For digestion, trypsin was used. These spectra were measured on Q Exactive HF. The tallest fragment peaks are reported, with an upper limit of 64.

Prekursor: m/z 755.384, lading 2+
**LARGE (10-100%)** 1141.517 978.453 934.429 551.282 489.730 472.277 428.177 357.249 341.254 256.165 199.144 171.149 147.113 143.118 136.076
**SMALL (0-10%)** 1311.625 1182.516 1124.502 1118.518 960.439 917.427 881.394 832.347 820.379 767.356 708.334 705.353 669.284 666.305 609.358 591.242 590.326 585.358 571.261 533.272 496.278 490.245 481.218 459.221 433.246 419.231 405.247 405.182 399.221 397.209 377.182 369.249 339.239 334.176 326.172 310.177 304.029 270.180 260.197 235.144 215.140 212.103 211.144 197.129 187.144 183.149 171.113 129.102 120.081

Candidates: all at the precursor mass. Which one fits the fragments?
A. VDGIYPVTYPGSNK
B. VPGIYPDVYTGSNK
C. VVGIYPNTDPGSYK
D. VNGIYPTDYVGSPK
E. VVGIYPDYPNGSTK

Answer: C

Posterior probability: 99%
Peaks accounted for: 129.102 -> y1-18, 136.076 -> Y immonium, 143.118 -> int GI-28, 147.113 -> y1, 171.113 -> int GI, 171.149 -> a2, 199.144 -> b2, 212.103 -> int PN, 256.165 -> b3, 270.180 -> int VGI, 310.177 -> y2, 334.176 -> int GIY, 341.254 -> a4, 369.249 -> b4, 397.209 -> y3, 428.177 -> int PNTD, 433.246 -> int VGIY, 481.218 -> y9-17^2+, 489.730 -> y9^2+, 533.272 -> y5-18, 551.282 -> y5, 571.261 -> y10^2+, 666.305 -> y6, 767.356 -> y7, 881.394 -> y8, 960.439 -> y9-18, 978.453 -> y9, 1141.517 -> y10, 1311.625 -> y12